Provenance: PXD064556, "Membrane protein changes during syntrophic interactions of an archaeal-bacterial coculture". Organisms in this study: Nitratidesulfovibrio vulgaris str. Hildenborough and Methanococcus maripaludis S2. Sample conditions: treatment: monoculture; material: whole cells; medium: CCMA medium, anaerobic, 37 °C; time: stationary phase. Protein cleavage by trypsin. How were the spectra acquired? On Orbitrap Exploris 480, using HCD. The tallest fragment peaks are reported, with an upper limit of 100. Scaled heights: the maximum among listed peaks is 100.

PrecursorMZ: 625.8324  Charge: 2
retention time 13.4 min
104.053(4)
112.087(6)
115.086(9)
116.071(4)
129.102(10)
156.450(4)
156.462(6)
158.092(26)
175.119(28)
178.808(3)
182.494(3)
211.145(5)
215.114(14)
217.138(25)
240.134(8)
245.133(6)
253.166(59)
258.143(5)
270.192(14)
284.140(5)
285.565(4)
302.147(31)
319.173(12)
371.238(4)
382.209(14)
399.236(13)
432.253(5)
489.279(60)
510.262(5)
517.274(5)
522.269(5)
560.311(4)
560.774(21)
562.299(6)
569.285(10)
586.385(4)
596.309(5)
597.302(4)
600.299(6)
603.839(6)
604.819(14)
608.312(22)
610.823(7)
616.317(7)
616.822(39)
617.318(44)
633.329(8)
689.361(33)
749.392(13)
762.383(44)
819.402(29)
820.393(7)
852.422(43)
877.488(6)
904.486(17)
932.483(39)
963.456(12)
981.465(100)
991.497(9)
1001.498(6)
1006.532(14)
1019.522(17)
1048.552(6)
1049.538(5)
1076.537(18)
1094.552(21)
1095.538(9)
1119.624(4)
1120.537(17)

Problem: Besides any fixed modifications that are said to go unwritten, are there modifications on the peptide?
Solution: None to report.

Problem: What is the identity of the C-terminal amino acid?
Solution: Arginine, written R.

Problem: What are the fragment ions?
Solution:
* 175.119 = y1
* 319.173 = y3
* 432.253 = y4
* 489.279 = y5
* 689.361 = y7
* 852.422 = y8
* 981.465 = y9
* 569.285 = y10^2+
* 270.192 = b2
* 399.236 = b3
* 562.299 = b4
* 633.329 = b5
* 762.383 = b6
* 819.402 = b7
* 932.483 = b8
* 1019.522 = b9
* 510.262 = b9^2+
* 1076.537 = b10
* 158.092 = y1-NH3
* 215.114 = y2-NH3
* 302.147 = y3-NH3
* 963.456 = y9-H2O
* 1120.537 = y10-NH3
* 560.774 = y10-NH3^2+
* 253.166 = b2-NH3
* 382.209 = b3-NH3
* 616.317 = b5-NH3
* 1001.498 = b9-H2O
* 371.238 = a3
* 904.486 = a8
* 616.822 = prec-H2O^2+
* 617.318 = prec-NH3^2+
* 240.134 = internal GIS-H2O
* 258.143 = internal GIS
* 112.087 = imm(R-NH3)

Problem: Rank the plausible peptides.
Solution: LREYAEGISGR
Match confidence: 99%

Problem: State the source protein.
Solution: Thermosome subunit (H0S71_04300, A0A7J9S155, Methanococcus maripaludis), residues 415 to 425; it is shared, with other genes numbering 3.